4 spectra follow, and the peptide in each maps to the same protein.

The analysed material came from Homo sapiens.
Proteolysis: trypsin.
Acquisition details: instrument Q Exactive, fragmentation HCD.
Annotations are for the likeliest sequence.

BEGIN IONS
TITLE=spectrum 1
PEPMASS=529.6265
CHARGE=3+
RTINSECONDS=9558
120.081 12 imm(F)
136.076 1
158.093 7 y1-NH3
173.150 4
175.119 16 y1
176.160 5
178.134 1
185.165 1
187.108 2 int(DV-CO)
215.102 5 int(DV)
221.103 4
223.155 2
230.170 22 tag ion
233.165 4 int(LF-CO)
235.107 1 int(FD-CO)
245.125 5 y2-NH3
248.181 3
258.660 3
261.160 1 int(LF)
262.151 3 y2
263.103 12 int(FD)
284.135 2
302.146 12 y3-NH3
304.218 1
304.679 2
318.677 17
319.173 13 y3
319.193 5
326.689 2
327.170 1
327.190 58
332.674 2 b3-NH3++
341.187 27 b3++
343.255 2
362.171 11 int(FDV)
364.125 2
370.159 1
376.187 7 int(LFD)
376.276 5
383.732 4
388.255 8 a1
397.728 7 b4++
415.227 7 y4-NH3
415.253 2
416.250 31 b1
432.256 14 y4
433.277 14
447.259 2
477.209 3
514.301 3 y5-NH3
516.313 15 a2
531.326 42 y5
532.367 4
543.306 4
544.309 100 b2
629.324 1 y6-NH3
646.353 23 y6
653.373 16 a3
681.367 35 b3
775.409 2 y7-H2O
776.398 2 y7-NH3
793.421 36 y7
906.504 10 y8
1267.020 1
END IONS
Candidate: (tmt)-WQHLFDVIGSR
Posterior probability: 0.99

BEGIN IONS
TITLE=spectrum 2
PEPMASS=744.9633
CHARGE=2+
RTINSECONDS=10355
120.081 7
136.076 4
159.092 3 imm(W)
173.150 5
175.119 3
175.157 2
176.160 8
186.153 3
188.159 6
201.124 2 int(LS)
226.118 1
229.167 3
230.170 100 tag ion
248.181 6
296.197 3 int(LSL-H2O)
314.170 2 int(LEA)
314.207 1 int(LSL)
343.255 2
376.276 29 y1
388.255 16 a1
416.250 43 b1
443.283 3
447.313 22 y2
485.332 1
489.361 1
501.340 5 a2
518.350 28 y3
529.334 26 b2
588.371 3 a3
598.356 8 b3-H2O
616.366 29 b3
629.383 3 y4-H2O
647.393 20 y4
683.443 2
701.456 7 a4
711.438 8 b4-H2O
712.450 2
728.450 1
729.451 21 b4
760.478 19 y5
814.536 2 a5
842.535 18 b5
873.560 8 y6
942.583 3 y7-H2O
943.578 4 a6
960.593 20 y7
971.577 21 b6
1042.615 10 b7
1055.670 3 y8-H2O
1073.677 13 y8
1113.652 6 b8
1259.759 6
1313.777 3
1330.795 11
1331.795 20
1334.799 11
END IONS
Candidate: (tmt)-WLSLLEAAK(tmt)
Posterior probability: 0.99

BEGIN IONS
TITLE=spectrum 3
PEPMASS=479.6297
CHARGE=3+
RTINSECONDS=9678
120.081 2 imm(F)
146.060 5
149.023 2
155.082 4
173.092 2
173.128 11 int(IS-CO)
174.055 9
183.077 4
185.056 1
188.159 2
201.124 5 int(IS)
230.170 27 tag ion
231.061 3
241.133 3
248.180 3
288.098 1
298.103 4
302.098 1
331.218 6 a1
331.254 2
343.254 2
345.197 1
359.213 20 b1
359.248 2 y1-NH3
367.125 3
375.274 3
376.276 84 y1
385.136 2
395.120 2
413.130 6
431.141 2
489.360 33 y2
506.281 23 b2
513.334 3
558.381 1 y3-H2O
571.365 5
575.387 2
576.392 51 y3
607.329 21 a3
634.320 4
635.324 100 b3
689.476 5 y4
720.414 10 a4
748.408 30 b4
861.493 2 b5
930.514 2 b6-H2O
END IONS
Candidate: (tmt)-EFEIISLK(tmt)
Posterior probability: 0.99

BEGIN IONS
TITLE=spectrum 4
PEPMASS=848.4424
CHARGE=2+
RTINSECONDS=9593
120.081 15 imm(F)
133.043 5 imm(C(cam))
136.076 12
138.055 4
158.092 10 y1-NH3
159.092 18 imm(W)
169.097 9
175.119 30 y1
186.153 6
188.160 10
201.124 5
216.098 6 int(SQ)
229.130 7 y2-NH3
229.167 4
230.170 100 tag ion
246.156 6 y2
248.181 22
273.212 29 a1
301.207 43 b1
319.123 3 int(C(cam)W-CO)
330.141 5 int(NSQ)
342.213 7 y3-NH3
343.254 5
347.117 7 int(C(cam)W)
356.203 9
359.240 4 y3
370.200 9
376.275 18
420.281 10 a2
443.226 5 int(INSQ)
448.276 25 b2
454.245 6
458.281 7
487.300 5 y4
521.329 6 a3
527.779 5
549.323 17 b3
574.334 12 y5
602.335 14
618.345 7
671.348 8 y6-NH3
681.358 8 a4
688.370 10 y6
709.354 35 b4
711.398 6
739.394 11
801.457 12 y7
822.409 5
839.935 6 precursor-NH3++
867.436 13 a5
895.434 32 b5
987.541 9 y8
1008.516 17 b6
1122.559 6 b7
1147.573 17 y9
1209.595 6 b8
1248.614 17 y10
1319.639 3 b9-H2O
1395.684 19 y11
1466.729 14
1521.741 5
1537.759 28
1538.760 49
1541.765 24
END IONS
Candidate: (tmt)-AFTC(cam)WINSQLAR
Posterior probability: 0.99

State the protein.
Nesprin-2 (SYNE2, Q8WXH0).